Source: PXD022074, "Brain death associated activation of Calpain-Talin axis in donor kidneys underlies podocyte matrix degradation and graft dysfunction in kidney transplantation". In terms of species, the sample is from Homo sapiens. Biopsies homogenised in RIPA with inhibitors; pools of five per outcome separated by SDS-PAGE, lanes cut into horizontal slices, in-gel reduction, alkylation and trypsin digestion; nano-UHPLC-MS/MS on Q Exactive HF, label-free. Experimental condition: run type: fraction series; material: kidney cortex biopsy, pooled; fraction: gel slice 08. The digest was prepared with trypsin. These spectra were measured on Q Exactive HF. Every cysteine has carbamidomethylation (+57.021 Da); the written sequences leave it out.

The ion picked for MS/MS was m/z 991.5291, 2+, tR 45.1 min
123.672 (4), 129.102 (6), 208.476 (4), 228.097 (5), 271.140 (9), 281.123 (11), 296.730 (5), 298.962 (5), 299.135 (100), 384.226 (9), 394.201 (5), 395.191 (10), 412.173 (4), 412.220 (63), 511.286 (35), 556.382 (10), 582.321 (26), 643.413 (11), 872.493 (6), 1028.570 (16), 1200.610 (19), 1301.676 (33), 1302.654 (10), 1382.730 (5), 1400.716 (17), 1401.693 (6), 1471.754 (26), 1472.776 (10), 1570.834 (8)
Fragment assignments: 129.102 -> y1-H2O; 271.140 -> a3; 281.123 -> b3-H2O; 299.135 -> b3; 582.321 -> b6; 1301.676 -> y12; 1382.730 -> y13-H2O; 1400.716 -> y13
Best match: NSPGLLVSPGNLNKNMQAK
Estimated confidence: 0.50
Not ruled out: NSPLGLVSPGNLNKNMQAK (prob. 0.05)
The order of two neighbouring residues is in doubt.
Precursor neutral mass: 1981.044 Da